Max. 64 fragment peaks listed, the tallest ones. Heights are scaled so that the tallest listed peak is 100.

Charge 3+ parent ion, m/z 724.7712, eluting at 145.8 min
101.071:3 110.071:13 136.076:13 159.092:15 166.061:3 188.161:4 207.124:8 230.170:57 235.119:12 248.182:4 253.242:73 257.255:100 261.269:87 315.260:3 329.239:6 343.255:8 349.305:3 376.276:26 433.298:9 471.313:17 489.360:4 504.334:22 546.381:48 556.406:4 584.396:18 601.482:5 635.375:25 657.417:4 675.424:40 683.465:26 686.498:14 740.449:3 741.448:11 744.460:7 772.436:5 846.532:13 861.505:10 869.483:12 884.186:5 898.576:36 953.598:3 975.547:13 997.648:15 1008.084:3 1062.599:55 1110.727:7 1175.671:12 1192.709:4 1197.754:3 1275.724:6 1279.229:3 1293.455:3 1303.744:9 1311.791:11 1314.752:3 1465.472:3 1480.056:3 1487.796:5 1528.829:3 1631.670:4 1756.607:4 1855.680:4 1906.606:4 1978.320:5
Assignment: (tmt)-VK(tmt)PDVISNWEGLK(tmt)
Probability: 99%
PTMs: a TMT 6/10/11-plex tag on the N-terminus, a TMT 6/10/11-plex tag on K2 and a TMT 6/10/11-plex tag on K13; Chemical formula: C92[13C]12H169N20[15N]3O26; Precursor error: -0.2 ppm; Neutral mass: 2171.292 Da
Fragment ions: 159.092 = immonium W | 230.170 = whole tag | 329.239 = b1 | 376.276 = y1 | 489.360 = y2 | 546.381 = y3 | 657.417 = y4-H2O | 675.424 = y4 | 686.498 = b2 | 861.505 = y5 | 898.576 = b4 | 975.547 = y6 | 997.648 = b5 | 1110.727 = b6 | 1175.671 = y8 | 1197.754 = b7

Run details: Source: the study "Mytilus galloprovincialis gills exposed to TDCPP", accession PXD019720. Origin (species): Mytilus galloprovincialis. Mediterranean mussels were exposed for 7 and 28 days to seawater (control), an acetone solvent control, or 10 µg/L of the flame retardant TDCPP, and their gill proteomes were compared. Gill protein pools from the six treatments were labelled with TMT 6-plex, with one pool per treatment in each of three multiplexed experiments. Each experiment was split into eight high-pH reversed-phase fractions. Recorded for this sample: run type: fraction series; material: gills; mixed conditions: control, solvent control (acetone) and TDCPP 10 µg/L at 7 and 28 days; extract: high pH reversed-phase peptide fraction; fraction: fraction 7. Proteolytic enzyme: trypsin. Spectrometer: LTQ Orbitrap Elite.